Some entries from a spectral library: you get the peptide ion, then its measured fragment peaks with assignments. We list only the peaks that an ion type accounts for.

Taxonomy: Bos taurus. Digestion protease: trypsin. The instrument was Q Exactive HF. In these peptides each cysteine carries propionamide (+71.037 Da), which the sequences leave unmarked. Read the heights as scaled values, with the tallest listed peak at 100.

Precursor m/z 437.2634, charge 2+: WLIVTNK
{72.081, 29} <immonium V>
{84.081, 10} <immonium K-NH3>
{86.097, 100} <immonium L/I>
{129.102, 32} <y1-H2O>
{147.113, 14} <y1>
{159.092, 60} <immonium W>
{261.156, 14} <y2>
{272.176, 63} <a2>
{300.170, 22} <b2>
{362.202, 24} <y3>
{428.744, 17} <precursor-NH3^2+>
{461.270, 20} <y4>
{574.352, 53} <y5>
{687.435, 13} <y6>
Conf.: 99%

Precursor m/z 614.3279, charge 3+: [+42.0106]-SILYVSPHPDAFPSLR
{136.076, 23} <immonium Y>
{167.082, 10} <int. SP-H2O>
{175.119, 17} <y1>
{185.093, 9} <int. SP>
{199.180, 21} <int. IL-CO>
{207.125, 12} <int. PH-CO>
{215.140, 13} <a2>
{225.123, 64} <b2-H2O>
{227.176, 10} <int. IL>
{235.119, 36} <int. PH>
{243.134, 55} <b2>
{249.161, 10} <int. LY-CO>
{277.155, 12} <int. LY>
{288.205, 10} <y2>
{322.151, 9} <int. SPH>
{356.218, 35} <b3>
{472.286, 10} <y4>
{511.265, 13} <y9-H2O^2+>
{520.270, 31} <y9^2+>
{568.795, 22} <y10^2+>
{612.313, 24} <y11^2+>
{661.846, 14} <y12^2+>
{690.390, 30} <y6>
{743.379, 38} <y13^2+>
{799.921, 11} <y14^2+>
{902.474, 100} <y8>
{1039.536, 10} <y9>
{1136.581, 12} <y10>
{1223.613, 9} <y11>
Conf.: 90%

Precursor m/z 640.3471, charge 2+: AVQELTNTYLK
{101.071, 67} <immonium Q>
{102.055, 24} <immonium E>
{129.102, 71} <y1-H2O>
{130.087, 32} <y1-NH3>
{136.076, 59} <immonium Y>
{143.118, 100} <a2>
{147.113, 66} <y1>
{171.113, 58} <b2>
{230.113, 21} <int. QE-CO>
{258.107, 38} <int. QE>
{299.171, 29} <b3>
{423.261, 17} <y3>
{546.289, 58} <y9-H2O^2+>
{638.350, 18} <y5>
{739.397, 49} <y6>
{852.480, 37} <y7>
{981.531, 39} <y8>
{1109.591, 18} <y9>
Conf.: 99%

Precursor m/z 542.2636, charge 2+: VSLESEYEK
{84.081, 27} <immonium K-NH3>
{86.097, 100} <immonium L/I>
{129.102, 73} <y1-H2O>
{159.112, 63} <a2>
{187.108, 68} <b2>
{655.289, 53} <y5>
{897.418, 56} <y7>
{984.452, 48} <y8>
Conf.: 99%